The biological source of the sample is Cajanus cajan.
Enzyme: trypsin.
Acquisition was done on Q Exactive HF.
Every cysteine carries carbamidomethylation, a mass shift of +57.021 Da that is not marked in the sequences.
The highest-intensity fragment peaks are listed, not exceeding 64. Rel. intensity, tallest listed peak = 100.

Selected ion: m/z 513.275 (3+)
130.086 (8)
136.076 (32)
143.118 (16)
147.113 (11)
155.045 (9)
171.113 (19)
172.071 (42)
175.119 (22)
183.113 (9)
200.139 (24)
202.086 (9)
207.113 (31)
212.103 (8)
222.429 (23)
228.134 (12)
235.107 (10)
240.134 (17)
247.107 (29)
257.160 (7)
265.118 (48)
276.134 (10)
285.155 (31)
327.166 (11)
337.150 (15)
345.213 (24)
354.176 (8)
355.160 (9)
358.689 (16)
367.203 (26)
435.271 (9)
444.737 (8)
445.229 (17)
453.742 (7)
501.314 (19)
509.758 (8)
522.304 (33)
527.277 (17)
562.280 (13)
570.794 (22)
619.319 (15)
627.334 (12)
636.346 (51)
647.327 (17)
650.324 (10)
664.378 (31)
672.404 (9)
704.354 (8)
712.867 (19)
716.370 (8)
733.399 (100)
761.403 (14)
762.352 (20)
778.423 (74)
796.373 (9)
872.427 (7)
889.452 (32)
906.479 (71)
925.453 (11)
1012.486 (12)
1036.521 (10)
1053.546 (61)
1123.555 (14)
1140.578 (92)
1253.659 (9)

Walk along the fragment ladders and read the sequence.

Precursor at m/z 513.275 and 3+, hence neutral mass 1536.803 Da.

y ladder (C-terminus first), start = water + proton (19.018):
y1 147.113: +128.095 = K
y3 345.213: +198.100 = a gap that fits P + T (order open)
y4 501.314: +156.101 = R
y5 664.378: +163.064 = Y
y6 778.423: +114.045 = N
y7 906.479: +128.056 = Q
y8 1053.546: +147.067 = F
y9 1140.578: +87.032 = S
y10 1253.659: +113.081 = L/I
From the last y ion up to MH+: 284.15 = a gap that fits Q + R (order open)

b ions in order from the N-terminus, measured from a proton (1.007):
b2 171.113: +170.106 = a gap that fits A + V, or G + L/I (order open)
b3 285.155: +114.042 = N

Reading, N- to C-terminus: <170.106>NLSFQNYR<198.100>K (unresolved stretches are given as masses). Each L may be isoleucine.

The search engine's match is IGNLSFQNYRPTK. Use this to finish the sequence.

- IG: calculated 170.106, observed 170.106
- PT: calculated 198.100, observed 198.100
Whole peptide: calculated 1536.805 Da, measured 1536.803.

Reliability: 0.99
Ions assigned: 130.09 is y1-NH3, 136.08 is immonium Y, 143.12 is a2, 147.11 is y1, 171.11 is b2, 172.07 is int GN, 200.14 is int NL-CO, 207.11 is int SF-CO, 228.13 is int NL, 235.11 is int SF, 257.16 is a3, 276.13 is int FQ, 285.16 is b3, 345.21 is y3, 444.74 is y7-H2O++, 445.23 is y7-NH3++, 453.74 is y7++, 501.31 is y4, 527.28 is y8++, 562.28 is y9-NH3++, 570.79 is y9++, 627.33 is y10++, 664.38 is y5, 704.35 is y12-NH3++, 712.87 is y12++, 778.42 is y6, 889.45 is y7-NH3, 906.48 is y7, 1036.52 is y8-NH3, 1053.55 is y8, 1123.56 is y9-NH3, 1140.58 is y9, 1253.66 is y10
Looks chimeric with: EYPNSFIR, 2+, precursor 513.26. Ions: 175.12 is y1, 435.27 is y3, 522.30 is y4, 636.35 is y5, 733.40 is y6